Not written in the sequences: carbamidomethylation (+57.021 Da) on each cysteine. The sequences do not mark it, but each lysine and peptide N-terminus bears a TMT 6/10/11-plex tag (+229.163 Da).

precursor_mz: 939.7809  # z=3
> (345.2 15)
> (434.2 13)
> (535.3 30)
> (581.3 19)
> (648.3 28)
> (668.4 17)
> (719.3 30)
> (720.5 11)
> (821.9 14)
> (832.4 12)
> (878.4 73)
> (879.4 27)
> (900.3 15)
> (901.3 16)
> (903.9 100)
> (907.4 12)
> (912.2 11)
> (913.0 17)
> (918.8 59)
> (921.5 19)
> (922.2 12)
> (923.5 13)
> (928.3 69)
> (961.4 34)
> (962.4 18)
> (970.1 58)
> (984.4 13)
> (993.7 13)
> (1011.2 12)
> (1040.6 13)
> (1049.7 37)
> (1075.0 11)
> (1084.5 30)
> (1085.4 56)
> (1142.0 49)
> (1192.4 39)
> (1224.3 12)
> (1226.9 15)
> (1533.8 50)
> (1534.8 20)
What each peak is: 434.2 y4, 535.3 y5, 648.3 y6, 719.3 y7, 832.4 y8, 961.4 y9, 921.5 y16++, 970.1 y17++, 1075.0 y19++, 581.3 b3, 668.4 b4, 878.4 b6, 821.9 b12++, 928.3 b14++, 1049.7 b16++, 1085.4 b17++, 1142.0 b18++, 1192.4 b19++, 1040.6 b16-H2O++, 879.4 b6 isotope, 962.4 y9 isotope
Best candidate: STYSPLPDDYNCNVELALTSDGR with an M+1 precursor [moderate] or STYSPLPDDYNCN(deam)VELALTSDGR [very weak]
Species: Homo sapiens

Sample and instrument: Source organism: Homo sapiens. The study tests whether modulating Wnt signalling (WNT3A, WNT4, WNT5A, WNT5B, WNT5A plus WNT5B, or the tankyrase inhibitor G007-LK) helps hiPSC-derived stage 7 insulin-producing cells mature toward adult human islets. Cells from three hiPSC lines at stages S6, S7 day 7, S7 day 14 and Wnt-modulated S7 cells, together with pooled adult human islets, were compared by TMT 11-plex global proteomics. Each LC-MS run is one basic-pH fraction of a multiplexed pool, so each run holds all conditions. Sample conditions: run type: fraction series; material: hiPSC-derived pancreatic endocrine cells and adult pancreatic islets (mixed in TMT pool); extract: basic pH reversed-phase peptide fraction. Protease used: trypsin. Instrument: Orbitrap Fusion; fragmentation: CID. Fragment tolerance: 0.5 m/z.